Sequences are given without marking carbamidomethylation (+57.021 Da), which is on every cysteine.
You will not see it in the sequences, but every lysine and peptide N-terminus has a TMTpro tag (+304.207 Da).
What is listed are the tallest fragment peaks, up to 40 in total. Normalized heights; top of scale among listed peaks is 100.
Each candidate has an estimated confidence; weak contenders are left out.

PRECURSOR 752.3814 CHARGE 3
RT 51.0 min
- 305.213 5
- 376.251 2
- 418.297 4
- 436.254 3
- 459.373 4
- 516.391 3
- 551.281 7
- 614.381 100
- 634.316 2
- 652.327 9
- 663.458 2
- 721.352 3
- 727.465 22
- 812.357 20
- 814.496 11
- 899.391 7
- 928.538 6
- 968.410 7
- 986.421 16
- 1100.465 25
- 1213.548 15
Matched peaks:
cleaved tag: 305.213
b1: 436.254
b2: 551.281
y2: 614.381
b3-H2O: 634.316
b3: 652.327
y3: 727.465
b4: 812.357
y4: 814.496
b5: 899.391
y5: 928.538
b6-H2O: 968.410
b6: 986.421
b7: 1100.465
b8: 1213.548
Proposed peptides:
1. MDTCSSNLNNSIYK - confident, 99%
Chemical formula: C82[13C]14H157N21[15N]4O32S2 | Monoisotopic mass: 2254.1219 Da | Precursor neutral mass: 2254.122 Da | Order not fixed by the main ion series: Y13-K14

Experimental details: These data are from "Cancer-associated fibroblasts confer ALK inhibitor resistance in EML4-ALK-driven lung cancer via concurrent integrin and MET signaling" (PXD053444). The biological source of the sample is Homo sapiens. Sample details: run type: fraction series; extract: whole proteome (no phospho-enrichment); tmt channels: vehicle (DMSO) or ALK inhibitor (AL1), monoculture or coculture with fibroblasts, 4 replicates each; fraction: 16. Enzymatic digestion was performed using trypsin. Data were collected on Q Exactive.